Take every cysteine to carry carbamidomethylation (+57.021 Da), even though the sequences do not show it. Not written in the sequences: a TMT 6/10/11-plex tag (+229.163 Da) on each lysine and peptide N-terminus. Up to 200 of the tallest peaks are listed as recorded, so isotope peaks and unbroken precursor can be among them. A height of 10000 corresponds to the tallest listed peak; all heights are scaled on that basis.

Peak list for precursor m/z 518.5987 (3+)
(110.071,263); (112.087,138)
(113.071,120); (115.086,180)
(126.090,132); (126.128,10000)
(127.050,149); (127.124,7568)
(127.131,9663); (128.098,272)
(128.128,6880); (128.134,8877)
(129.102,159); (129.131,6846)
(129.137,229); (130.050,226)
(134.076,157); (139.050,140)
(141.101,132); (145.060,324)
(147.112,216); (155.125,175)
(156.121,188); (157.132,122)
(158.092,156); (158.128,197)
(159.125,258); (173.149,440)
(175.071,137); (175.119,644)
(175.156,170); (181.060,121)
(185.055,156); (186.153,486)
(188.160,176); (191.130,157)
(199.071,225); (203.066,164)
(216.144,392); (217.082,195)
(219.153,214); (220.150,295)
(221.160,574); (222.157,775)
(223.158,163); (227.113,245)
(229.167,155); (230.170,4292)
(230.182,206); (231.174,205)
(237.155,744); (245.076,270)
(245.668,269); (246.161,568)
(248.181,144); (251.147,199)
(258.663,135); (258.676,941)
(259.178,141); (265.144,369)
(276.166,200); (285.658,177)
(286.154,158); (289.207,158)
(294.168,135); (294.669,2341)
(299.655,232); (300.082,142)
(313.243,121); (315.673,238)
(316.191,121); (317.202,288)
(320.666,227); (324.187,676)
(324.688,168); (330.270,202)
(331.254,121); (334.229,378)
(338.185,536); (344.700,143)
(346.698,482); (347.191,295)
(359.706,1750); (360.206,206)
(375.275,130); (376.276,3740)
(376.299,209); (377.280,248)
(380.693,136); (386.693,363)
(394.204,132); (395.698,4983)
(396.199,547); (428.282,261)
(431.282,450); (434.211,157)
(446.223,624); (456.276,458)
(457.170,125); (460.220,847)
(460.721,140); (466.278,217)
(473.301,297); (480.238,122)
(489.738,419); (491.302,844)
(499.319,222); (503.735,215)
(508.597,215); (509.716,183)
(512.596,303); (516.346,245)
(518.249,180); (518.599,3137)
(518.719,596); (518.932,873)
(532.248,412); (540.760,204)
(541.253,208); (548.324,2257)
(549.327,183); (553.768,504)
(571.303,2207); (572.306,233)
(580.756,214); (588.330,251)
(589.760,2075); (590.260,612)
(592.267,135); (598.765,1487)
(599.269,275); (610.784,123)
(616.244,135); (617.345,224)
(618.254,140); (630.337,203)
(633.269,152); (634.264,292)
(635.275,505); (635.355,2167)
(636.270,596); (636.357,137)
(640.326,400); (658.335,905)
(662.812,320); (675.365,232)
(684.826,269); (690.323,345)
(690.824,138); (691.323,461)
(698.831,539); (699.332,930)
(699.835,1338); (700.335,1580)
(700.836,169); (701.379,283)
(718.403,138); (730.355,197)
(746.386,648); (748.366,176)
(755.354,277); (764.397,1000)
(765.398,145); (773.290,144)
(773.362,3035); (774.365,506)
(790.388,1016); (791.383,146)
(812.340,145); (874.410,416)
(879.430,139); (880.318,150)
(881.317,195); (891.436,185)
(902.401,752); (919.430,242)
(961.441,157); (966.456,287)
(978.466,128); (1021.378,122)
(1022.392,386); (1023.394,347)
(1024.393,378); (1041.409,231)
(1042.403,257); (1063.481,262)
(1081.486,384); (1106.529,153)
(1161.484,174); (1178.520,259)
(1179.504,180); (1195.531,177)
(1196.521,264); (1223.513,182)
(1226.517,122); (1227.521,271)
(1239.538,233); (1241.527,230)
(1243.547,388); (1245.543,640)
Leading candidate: SRDSDESGDK
Chance of being right: 0.99
Runners-up: none in contention
Formula: C56[13C]8H106N16[15N]2O26; Monoisotopic mass: 1552.7735 Da; Precursor mass error: +0.5 ppm; Cleavages seen: 9 of 9; Protein match: Torsin-1A-interacting protein 1 (TOR1AIP1, Q5JTV8); Residues: 239-248; Neutral mass: 1552.774 Da; Stretches of unproven order: none
Fragment assignments:
ion	m/z
immonium R-17	112.087
reporter ion	126.128
int SG-18	127.050
reporter ion	127.124
reporter ion	127.131
reporter ion	128.128
reporter ion	128.134
reporter ion	129.131
reporter ion	129.137
int SG	145.060
int DS-28	175.071
int DS-18	185.055
int ES-18	199.071
int DS	203.066
int ES	217.082
tag ion	230.170
tag ion iso1	231.174
b(2)^2+	237.155
int DE	245.076
b(3)-17^2+	286.154
a(1)	289.207
b(3)^2+	294.669
b(1)	317.202
b(4)^2+	338.185
y(1)	376.276
y(1) iso1	377.280
b(5)-18^2+	386.693
b(5)^2+	395.698
b(5)^2+ iso1	396.199
b(2)-17	456.276
b(6)^2+	460.220
b(6)^2+ iso1	460.721
b(2)	473.301
y(2)	491.302
b(7)^2+	503.735
prec-18^3+	512.596
prec^3+	518.599
prec^3+ iso1	518.932
b(8)^2+	532.248
y(3)	548.324
y(3) iso1	549.327
b(3)-17	571.303
b(3)-17 iso1	572.306
b(9)-18^2+	580.756
b(3)	588.330
b(9)^2+	589.760
b(9)^2+ iso1	590.260
y(9)-17^2+	610.784
y(4)-18	617.345
y(4)	635.355
y(4) iso1	636.357
b(4)-17	658.335
b(4)	675.365
y(5)-18	746.386
y(5)	764.397
y(5) iso1	765.398
b(5)-17	773.362
b(5)-17 iso1	774.365
b(5)	790.388
y(6)	879.430
a(6)	891.436
b(6)-17	902.401
b(6)	919.430
y(7)	966.456
b(8)	1063.481
y(8)	1081.486
b(9)-17	1161.484
b(9)	1178.520

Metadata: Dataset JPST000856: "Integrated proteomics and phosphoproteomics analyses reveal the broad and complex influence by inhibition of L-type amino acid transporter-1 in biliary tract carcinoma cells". Sample organism: Homo sapiens. Sample details: strain: HuCCT1; material: biliary tract cancer cells; extract: whole proteome. The proteins had been digested by trypsin. MS used: Q Exactive.